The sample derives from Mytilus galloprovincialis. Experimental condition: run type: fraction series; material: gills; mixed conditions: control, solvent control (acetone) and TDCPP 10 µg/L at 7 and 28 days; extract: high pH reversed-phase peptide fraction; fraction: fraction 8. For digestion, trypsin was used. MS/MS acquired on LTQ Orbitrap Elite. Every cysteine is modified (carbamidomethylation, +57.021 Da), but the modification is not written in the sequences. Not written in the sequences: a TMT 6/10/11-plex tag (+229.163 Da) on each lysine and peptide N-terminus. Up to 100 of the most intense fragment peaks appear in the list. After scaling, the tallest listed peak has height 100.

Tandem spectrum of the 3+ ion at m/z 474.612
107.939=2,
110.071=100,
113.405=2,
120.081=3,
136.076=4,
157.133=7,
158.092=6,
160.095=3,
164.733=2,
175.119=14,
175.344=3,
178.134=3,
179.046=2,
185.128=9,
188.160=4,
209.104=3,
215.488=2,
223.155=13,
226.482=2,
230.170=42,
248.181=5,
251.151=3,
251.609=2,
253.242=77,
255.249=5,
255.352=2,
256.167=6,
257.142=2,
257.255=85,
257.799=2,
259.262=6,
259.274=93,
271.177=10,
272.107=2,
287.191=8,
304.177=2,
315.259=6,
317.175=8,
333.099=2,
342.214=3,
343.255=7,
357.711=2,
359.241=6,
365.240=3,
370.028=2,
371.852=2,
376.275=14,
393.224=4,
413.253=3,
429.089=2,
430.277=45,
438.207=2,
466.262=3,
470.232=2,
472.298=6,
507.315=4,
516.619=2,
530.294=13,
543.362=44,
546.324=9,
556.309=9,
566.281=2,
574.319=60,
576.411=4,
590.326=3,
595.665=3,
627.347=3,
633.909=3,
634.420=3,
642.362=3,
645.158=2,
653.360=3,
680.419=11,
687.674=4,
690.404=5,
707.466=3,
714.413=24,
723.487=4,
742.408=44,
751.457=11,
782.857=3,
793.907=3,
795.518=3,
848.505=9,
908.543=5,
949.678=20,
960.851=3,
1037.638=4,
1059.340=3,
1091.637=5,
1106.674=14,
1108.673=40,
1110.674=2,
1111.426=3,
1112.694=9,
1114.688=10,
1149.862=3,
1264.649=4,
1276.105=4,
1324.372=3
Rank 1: GWTPAHIAAIR
Estimated confidence: near certain, 99%
PTMs: only the fixed ones
Formula: C63[13C]4H105N18[15N]O15
Matched intensity: 44%
Protein: Ankyrin repeat domain-containing protein 42 (MGAL_10B060146, A0A8B6BDE4)
Residues: 79-89
Order not fixed by the main ion series: W2-T3, A9-I10
Explained peaks: y1 = 175.119; y3 = 359.241; y4 = 430.277; y5 = 543.362; y6 = 680.419; y7 = 751.457; y8 = 848.505; b1 = 287.191; b3 = 574.319; b5 = 742.408; y1-17 = 158.092; y2-17 = 271.177; y3-17 = 342.214; y4-17 = 413.253; b3-18 = 556.309; b4-18 = 653.360; a3 = 546.324; a5 = 714.413; IAA internal = 256.167; AHIA internal = 393.224; immonium H = 110.071; whole tag = 230.170